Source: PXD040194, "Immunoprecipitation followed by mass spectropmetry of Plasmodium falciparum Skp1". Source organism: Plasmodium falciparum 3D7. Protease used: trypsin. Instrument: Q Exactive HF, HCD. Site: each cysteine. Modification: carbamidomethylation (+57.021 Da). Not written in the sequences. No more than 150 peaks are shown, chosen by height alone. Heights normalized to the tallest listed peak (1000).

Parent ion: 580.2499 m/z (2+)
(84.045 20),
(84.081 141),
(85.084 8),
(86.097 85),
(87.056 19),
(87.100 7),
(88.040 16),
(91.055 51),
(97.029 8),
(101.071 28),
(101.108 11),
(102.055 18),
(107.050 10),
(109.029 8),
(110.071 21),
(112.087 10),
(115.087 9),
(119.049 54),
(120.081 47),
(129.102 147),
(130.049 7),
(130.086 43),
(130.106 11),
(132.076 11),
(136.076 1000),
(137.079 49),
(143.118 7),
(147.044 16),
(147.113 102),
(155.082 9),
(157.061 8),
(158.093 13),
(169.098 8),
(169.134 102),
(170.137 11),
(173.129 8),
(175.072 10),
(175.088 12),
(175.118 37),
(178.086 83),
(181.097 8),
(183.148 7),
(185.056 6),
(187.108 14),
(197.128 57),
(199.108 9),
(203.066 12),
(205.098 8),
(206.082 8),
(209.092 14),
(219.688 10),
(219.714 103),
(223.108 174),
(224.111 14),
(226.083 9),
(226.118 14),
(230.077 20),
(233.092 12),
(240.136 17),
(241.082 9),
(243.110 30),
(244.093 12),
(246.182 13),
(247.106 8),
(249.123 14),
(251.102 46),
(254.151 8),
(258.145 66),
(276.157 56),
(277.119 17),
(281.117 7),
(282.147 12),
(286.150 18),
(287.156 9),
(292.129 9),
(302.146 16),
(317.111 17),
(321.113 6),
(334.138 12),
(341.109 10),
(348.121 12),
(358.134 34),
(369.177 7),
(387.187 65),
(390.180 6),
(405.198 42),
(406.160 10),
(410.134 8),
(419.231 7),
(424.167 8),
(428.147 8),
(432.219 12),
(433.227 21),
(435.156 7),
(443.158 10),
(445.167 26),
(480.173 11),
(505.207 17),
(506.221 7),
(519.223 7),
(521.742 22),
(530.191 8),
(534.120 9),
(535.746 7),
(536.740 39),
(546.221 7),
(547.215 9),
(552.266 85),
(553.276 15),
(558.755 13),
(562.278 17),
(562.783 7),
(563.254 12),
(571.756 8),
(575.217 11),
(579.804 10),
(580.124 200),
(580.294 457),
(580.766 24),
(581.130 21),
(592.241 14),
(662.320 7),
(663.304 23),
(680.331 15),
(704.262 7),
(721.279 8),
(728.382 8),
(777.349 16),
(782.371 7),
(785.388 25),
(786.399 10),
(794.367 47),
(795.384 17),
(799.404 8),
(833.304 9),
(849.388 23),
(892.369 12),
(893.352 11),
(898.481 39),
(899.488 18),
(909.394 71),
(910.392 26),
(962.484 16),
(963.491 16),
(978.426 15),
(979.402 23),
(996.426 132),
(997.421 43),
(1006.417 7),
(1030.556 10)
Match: YSDNQFEEK
Confidence in the match: 0.99
Mods: none
Calculated mass: 1158.4829 Da
Intensity explained: 55%
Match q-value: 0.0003
From protein: Ras-related protein Rab-18 (PF3D7_0807300, Q7K6B0)
Position in protein: 30-38
Species: Plasmodium falciparum
Measured neutral mass: 1158.485 Da
Stretches of unproven order: none
Explained peaks: 84.045 E-H2O immonium; 84.081 K-NH3 immonium; 85.084 K-NH3 immonium isotope; 87.056 N immonium; 88.040 D immonium; 101.071 Q immonium; 101.108 K immonium; 102.055 E immonium; 120.081 F immonium; 129.102 y1-H2O; 130.086 y1-NH3; 130.106 y1-H2O isotope; 136.076 Y immonium; 137.079 Y immonium isotope; 147.113 y1; 175.072 int(SD-CO); 185.056 int(SD-H2O); 203.066 int(SD); 223.108 a2; 224.111 a2 isotope; 230.077 int(DN); 233.092 b2-H2O; 243.110 int(NQ); 249.123 int(FE-CO); 251.102 b2; 258.145 y2-H2O; 276.157 y2; 277.119 int(FE); 317.111 int(SDN); 348.121 b3-H2O; 358.134 int(DNQ); 387.187 y3-H2O; 390.180 int(NQF); 405.198 y3; 406.160 int(FEE); 445.167 int(SDNQ); 480.173 b4; 505.207 int(DNQF); 519.223 int(NQFE); 552.266 y4; 662.320 y5-H2O; 663.304 y5-NH3; 680.331 y5; 794.367 y6; 892.369 y7-NH3; 909.394 y7; 910.392 y7 isotope; 979.402 y8-NH3; 996.426 y8; 997.421 y8 isotope